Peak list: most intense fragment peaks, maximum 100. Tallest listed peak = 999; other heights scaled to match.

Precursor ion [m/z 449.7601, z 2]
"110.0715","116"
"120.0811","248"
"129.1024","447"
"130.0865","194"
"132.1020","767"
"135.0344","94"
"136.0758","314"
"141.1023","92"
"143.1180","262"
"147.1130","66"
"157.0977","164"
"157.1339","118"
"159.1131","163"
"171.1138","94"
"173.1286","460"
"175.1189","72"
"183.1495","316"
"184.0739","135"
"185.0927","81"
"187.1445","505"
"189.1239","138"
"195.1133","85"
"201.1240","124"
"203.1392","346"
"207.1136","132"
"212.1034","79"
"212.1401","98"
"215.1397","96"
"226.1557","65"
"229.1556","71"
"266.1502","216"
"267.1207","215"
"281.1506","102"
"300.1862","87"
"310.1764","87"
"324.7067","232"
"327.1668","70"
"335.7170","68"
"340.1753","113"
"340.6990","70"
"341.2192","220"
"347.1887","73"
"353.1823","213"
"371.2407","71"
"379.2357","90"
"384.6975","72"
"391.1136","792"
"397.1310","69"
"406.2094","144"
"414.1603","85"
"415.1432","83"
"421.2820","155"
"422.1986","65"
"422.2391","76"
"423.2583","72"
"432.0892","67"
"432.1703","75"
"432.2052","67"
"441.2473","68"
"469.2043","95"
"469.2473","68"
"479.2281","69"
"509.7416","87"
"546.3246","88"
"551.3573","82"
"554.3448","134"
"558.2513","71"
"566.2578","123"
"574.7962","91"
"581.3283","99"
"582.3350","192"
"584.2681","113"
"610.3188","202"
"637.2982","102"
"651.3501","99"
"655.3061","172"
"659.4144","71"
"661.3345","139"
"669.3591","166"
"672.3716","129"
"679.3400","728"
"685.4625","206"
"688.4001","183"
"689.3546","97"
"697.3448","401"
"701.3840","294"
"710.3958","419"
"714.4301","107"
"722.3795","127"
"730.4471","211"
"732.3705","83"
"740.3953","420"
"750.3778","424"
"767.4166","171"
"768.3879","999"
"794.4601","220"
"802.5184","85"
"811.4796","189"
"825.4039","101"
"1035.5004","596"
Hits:
  SPARGLQGL	confident
Modifications: none
Elemental formula: C38H67N13O12
Error: +2.7 ppm
Explained intensity: 16%
Backbone bonds with an ion: 6 of 8
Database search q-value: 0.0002
Protein match: Transcription factor COE4 (EBF4, Q9BQW3)
Fragment matches:
m/z 132.1020: y1
m/z 189.1239: y2
m/z 714.4301: y7
m/z 811.4796: y8
m/z 185.0927: b2
m/z 469.2473: b5
m/z 582.3350: b6
m/z 710.3958: b7
m/z 767.4166: b8
m/z 171.1138: y2-H2O
m/z 794.4601: y8-NH3
m/z 347.1887: b7-NH3 2+
m/z 157.0977: a2
m/z 554.3448: a6
m/z 441.2473: parent-NH3 2+

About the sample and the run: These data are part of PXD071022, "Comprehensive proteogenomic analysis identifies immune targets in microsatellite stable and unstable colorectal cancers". The sample analysed here came from Homo sapiens. Experimental condition: material: primary tumor tissue (colon); clinical group: colorectal adenocarcinoma; extract: HLA class I peptides (W6/32 immunoprecipitation). Take into account that no protease digestion was applied to these peptides. Note that the instrument was Orbitrap Ascend.